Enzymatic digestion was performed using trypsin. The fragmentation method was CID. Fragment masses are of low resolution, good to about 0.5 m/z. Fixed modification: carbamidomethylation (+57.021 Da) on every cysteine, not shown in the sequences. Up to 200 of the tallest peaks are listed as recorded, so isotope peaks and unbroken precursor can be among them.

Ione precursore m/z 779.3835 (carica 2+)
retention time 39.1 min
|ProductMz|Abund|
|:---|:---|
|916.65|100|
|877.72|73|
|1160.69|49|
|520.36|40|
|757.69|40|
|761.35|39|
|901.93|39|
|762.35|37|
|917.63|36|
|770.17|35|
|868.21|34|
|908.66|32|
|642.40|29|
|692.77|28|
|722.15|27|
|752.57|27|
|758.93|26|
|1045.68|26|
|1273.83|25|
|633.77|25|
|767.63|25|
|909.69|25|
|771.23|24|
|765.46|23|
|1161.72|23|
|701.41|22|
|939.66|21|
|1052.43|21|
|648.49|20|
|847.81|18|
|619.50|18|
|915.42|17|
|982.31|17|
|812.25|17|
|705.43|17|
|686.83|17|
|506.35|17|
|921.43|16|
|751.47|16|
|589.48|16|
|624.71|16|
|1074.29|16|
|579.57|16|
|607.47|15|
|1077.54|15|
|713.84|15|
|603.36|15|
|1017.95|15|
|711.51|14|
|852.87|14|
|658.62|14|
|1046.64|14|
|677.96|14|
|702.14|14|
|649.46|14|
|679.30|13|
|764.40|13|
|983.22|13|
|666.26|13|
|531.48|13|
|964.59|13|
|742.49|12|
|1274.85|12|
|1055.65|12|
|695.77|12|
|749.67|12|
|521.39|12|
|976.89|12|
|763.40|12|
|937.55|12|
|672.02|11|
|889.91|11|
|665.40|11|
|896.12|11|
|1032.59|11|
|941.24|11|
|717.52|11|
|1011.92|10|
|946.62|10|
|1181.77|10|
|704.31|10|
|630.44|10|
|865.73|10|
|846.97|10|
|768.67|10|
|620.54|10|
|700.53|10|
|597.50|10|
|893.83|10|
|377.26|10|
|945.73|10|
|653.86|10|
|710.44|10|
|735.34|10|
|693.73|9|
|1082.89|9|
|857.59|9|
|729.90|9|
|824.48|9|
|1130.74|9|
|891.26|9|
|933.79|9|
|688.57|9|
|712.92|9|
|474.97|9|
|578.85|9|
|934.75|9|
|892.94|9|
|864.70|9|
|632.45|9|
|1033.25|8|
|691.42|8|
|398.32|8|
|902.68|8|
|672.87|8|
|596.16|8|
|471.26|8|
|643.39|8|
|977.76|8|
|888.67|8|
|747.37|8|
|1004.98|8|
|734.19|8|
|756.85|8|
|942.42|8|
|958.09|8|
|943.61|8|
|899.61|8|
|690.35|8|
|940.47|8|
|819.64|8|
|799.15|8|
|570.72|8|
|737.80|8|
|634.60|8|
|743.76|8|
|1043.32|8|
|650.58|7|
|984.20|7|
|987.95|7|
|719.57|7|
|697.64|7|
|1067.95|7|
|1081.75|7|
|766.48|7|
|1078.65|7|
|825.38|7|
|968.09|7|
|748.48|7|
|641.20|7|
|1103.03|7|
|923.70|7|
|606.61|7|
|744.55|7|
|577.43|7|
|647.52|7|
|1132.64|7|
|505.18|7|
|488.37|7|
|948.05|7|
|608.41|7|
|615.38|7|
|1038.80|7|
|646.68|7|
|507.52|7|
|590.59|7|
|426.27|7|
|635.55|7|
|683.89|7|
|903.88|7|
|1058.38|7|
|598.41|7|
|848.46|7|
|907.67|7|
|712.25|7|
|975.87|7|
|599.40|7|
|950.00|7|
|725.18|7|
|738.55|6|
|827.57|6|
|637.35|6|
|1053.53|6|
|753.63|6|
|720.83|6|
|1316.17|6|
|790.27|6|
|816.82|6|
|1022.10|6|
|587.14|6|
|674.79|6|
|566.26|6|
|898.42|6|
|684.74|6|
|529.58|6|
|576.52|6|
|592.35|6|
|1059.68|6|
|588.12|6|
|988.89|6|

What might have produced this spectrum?
GVQIDEPSLLESDR (very strong)

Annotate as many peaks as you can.
377.26 -> y3, 398.32 -> b4, 488.37 -> y4-H2O, 506.35 -> y4, 507.52 -> y4 iso1, 619.50 -> y5, 642.40 -> b6, 643.39 -> b6 iso1, 770.17 -> precursor-H2O++, 819.64 -> y7, 899.61 -> y8-NH3, 916.65 -> y8, 917.63 -> y8 iso1, 939.66 -> b9, 940.47 -> b9 iso1, 1045.68 -> y9, 1046.64 -> y9 iso1, 1160.69 -> y10, 1161.72 -> y10 iso1, 1181.77 -> b11, 1273.83 -> y11, 1274.85 -> y11 iso1